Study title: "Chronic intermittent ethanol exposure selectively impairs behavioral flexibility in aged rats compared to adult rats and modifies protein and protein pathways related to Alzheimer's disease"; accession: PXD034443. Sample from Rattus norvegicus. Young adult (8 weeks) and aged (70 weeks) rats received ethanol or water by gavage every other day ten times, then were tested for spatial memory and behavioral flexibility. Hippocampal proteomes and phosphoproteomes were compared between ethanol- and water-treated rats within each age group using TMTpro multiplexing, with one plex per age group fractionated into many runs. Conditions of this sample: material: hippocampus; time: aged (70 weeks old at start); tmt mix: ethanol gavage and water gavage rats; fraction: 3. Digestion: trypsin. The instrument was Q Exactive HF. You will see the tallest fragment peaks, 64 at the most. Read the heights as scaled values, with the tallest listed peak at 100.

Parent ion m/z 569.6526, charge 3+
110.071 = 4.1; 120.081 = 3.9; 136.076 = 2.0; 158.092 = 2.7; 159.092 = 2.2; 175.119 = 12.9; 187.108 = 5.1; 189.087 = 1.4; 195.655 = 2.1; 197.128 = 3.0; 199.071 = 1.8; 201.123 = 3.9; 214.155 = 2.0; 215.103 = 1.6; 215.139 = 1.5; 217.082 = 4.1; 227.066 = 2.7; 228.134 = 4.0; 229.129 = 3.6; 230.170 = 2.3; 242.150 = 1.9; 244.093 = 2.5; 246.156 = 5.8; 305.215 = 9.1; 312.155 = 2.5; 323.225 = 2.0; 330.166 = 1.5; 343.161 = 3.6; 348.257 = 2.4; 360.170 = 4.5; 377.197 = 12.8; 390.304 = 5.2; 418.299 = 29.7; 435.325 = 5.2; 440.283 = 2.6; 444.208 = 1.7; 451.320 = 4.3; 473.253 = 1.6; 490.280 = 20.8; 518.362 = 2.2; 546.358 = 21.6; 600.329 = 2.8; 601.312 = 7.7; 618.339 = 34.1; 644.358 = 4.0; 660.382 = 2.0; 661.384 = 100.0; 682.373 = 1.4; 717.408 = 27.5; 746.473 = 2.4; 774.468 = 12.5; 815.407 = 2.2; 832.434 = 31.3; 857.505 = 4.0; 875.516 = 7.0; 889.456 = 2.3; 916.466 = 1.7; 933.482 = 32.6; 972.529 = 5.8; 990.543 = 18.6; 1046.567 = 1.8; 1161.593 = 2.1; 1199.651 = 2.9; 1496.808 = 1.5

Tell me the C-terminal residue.
Arginine, i.e. R.

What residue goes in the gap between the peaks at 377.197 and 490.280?
A gap of 113.083 fits leucine or isoleucine (L/I), residue mass 113.084.

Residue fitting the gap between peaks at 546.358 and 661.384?
Between the peaks lies a gap of 115.026, matching aspartate (D), for which the residue mass is 115.027.

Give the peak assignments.
mz,ion
175.119,y1
246.156,y2
377.197,y3
490.280,y4
618.339,y5
717.408,y6
832.434,y7
933.482,y8
1046.567,y9
1161.593,y10
418.299,b1
546.358,b2
661.384,b3
774.468,b4
875.516,b5
990.543,b6
158.092,y1-NH3
229.129,y2-NH3
360.170,y3-NH3
473.253,y4-NH3
601.312,y5-NH3
815.407,y7-NH3
644.358,b3-NH3
857.505,b5-H2O
972.529,b6-H2O
1199.651,b8-H2O
390.304,a1
518.362,a2
746.473,a4
187.108,internal-DV-CO
189.087,internal-TD-CO
197.128,internal-LT-H2O
199.071,internal-TD-H2O
214.155,internal-QI-CO
215.103,internal-DV
215.139,internal-LT
217.082,internal-TD
228.134,internal-VQ
242.150,internal-QI
244.093,internal-QD
312.155,internal-DLT-H2O
330.166,internal-DLT
343.161,internal-DVQ
444.208,internal-TDVQ
305.215,cleaved tag

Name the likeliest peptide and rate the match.
(+304.21)-LQDLTDVQIMAR, 99%

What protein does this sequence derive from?
SLAIN motif family, member 1 (Slain1, A0A8I5ZRS3), residues 316 to 327 (not unique: other genes encoding it, 1).

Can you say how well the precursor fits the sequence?
The m/z calculates to 569.6525, so the error is +0.1 ppm.

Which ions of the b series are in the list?
b1, b2, b3, b4, b5 and b6.

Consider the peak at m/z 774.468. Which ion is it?
m/z 774.468 is assigned as b4, that is, the first 4 residues (LQDL), charge 1+.